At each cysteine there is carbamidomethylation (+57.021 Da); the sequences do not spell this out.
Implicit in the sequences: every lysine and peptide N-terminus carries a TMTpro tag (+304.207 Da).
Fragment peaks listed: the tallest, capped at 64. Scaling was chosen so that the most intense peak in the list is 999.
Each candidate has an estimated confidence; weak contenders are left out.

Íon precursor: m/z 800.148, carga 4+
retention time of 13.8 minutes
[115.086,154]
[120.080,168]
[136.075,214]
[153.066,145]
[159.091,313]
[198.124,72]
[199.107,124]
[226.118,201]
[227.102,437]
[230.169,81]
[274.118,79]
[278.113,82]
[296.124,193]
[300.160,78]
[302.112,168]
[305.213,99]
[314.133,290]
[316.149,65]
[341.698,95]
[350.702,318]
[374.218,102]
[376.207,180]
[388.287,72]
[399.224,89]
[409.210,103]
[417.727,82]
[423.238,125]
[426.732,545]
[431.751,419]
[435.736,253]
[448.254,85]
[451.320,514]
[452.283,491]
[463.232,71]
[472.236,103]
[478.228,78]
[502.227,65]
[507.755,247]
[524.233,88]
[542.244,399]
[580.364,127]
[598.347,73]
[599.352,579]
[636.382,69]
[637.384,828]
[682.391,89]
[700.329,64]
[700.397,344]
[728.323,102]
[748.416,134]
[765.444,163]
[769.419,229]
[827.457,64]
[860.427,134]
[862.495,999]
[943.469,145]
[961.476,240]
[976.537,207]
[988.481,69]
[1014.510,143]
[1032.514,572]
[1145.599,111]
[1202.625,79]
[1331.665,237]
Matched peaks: 451.320 y(1) +K, 580.364 y(2) +E, 637.384 y(3) +G, 765.444 y(4) +Q, 862.495 y(5) +P, 431.751 y(5)(2+), 976.537 y(6) +N, 452.283 b(1) +F, 599.352 b(2) +F, 700.397 b(3) +T, 860.427 b(4) +C, 961.476 b(5) +T, 1032.514 b(6) +A, 1145.599 b(7) +I, 1202.625 b(8) +G, 1331.665 b(9) +E, 748.416 y(4)-17, 374.218 y(4)-18(2+), 423.238 y(5)-17(2+), 682.391 b(3)-18, 943.469 b(5)-18, 1014.510 b(6)-18, 198.124 PQ-28 internal, 199.107 EP-28 internal, 226.118 PQ internal, 227.102 EP internal, 274.118 DW-28 internal, 278.113 YN internal, 296.124 PES-18 internal, 302.112 DW internal, 314.133 PES internal, 316.149 SID internal, 502.227 SIDW internal, 542.244 PESID internal, 728.323 PESIDW internal, 120.080 imm(F), 136.075 imm(Y), 159.091 imm(W), 305.213 intact tag
Best hit: FFTCTAIGEPESIDWYNPQGEK, firm
Modified residues: only the fixed ones
Theoretical neutral mass: 3196.5672 Da
Backbone bonds with an ion: 15 of 21
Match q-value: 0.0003
Protein match: Neural cell adhesion molecule 2 (NCAM2, O15394)
Species: Homo sapiens
Precursor neutral mass: 3196.563 Da

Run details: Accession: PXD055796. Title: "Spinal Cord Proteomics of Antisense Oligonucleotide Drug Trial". The sample was sourced from Homo sapiens. Experimental condition: run type: fraction series; material: spinal cord tissue; extract: high-pH reversed-phase peptide fraction; fraction: 87. The digest was prepared with trypsin. Which instrument and fragmentation? Orbitrap Astral and HCD.